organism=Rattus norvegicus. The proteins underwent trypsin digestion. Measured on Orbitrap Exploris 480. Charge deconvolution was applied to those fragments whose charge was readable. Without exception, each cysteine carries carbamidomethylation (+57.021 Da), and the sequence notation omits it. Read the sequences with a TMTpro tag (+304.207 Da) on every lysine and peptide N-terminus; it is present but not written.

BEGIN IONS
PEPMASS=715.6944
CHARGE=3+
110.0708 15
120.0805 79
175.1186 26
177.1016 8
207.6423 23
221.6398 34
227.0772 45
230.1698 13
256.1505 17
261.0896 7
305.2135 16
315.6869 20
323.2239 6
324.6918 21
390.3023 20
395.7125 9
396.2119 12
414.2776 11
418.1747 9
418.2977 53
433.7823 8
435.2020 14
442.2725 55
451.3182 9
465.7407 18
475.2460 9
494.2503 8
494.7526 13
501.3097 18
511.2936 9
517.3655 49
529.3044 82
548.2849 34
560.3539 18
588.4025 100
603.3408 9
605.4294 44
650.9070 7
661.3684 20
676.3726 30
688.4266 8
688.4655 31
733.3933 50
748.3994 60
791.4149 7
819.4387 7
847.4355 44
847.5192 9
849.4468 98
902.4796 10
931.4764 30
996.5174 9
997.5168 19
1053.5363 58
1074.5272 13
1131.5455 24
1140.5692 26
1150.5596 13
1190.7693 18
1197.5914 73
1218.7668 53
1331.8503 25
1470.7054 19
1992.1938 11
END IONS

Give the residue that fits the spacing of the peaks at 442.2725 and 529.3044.
Between the peaks lies a gap of 87.0319, matching serine (S), for which the residue mass is 87.0320.

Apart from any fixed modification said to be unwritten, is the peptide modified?
No.

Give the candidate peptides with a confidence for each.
{"HSFGGGTGSGFTSLLMER": "almost certain"}

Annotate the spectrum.
849.4468 y7
529.3044 b2
120.0805 Imm-F
1197.5914 y11
748.3994 y6
1053.5363 y9
442.2725 b1
733.3933 b4
847.4355 b6
221.6398 b1++
548.2849 y4
676.3726 b3
175.1186 y1
1140.5692 y10
1131.5455 b10-H2O
661.3684 y5
465.7407 b7-H2O++
501.3097 a2
256.1505 b2-H2O++
305.2135 tag ion
110.0708 Imm-H
435.2020 y3
1074.5272 b9-H2O
414.2776 a1
395.7125 b5++
418.1747 y3-NH3
996.5174 y8
511.2936 b2-H2O
494.2503 b8-H2O++
819.4387 a6
261.0896 internal ME

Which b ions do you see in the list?
b1, b2, b3, b4, b5 and b6.

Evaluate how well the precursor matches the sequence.
Against the calculated m/z of 715.6955, the error is -1.5 ppm.

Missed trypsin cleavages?
Zero missed sites.

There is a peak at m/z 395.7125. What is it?
The ion b5++ accounts for m/z 395.7125: the first 5 residues (HSFGG), charge 2+.